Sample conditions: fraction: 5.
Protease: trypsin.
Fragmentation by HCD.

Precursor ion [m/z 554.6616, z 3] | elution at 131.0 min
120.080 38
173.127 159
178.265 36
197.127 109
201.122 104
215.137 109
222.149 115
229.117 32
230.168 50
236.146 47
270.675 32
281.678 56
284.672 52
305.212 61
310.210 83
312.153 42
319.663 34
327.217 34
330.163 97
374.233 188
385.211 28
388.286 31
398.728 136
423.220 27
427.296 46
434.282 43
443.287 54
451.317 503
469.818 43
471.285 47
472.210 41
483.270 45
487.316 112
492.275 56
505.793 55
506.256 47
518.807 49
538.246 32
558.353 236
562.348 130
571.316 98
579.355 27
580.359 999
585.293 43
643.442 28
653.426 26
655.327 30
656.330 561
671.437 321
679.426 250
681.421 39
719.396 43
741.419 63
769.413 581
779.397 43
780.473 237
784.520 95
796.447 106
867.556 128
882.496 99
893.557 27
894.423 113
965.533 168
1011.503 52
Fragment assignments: 451.317 [y1 +K[TMTpro]], 580.359 [y2 +E], 679.426 [y3 +V], 780.473 [y4 +T], 893.557 [y5 +L], 472.210 [b1 +[TMTpro]-S[Phospho]], 585.293 [b2 +L], 656.330 [b3 +A], 769.413 [b4 +L], 882.496 [b5 +L], 562.348 [y2-H2O], 281.678 [y2-H2O++], 487.316 [b2-H3PO4], 558.353 [b3-H3PO4], 671.437 [b4-H3PO4], 784.520 [b5-H3PO4], 965.533 [b6-H2O], 741.419 [a4], 173.127 [int. TV-CO], 197.127 [int. LT-H2O], 201.122 [int. TV], 215.137 [int. LT], 229.117 [int. VE], 312.153 [int. TVE-H2O], 330.163 [int. TVE], 305.212 [cleaved tag]
Proposed peptide: [TMTpro]-S[Phospho]LALLTVEK[TMTpro], probability 0.99
Chemical formula: C60[13C]14H131N12[15N]4O23P | Monoisotopic mass: 1660.9662 Da | Precursor error: -1.9 ppm | Explained intensity: 71% | Cleavages seen: 8 of 8 | Neutral mass: 1660.963 Da | Stretches of unproven order: none